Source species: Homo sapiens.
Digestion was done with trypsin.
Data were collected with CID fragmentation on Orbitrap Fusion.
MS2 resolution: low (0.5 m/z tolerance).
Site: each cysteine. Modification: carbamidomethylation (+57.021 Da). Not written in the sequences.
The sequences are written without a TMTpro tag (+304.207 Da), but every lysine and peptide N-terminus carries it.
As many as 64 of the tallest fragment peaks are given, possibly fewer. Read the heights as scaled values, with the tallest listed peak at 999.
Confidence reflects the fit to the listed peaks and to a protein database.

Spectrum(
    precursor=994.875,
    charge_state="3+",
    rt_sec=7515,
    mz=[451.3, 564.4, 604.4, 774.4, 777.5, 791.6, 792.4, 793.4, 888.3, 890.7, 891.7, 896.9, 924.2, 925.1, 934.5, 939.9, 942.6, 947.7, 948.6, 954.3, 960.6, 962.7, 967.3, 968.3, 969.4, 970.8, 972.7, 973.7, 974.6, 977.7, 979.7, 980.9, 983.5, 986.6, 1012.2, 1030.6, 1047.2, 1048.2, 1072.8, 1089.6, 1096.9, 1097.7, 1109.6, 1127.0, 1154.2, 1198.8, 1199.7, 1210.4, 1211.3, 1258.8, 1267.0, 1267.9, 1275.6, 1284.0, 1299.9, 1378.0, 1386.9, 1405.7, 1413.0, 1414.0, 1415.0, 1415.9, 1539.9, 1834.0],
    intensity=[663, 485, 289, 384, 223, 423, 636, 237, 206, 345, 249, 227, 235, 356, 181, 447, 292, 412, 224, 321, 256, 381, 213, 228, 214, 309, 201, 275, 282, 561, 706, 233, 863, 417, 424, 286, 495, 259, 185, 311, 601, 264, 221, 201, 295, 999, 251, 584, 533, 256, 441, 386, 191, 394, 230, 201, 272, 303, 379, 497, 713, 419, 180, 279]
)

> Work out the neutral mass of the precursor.
With 1.00728 as the proton mass, (m/z − 1.00728) × 3 = 2981.603 Da.

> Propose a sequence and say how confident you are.
1. IVTICGTSTEGMTHTQAVNLLK - 99%

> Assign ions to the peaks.
y1 451.3, y2 564.4, y4 791.6, y5 890.7, y7 1089.6, y14++ 924.2, y15++ 967.3, y18++ 1127.0, b14++ 896.9, b15++ 947.7, b18++ 1096.9, b20++ 1210.4, b21++ 1267.0, y7-NH3 1072.8, y5 13C 891.7

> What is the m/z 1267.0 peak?
You are looking at b21++ at m/z 1267.0, which corresponds to the first 21 residues (IVTICGTSTEGMTHTQAVNLL), charge 2+.

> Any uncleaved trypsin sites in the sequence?
Zero.

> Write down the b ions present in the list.
b14, b15, b18, b20 and b21.

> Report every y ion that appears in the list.
y1, y2, y4, y5, y7, y14, y15 and y18.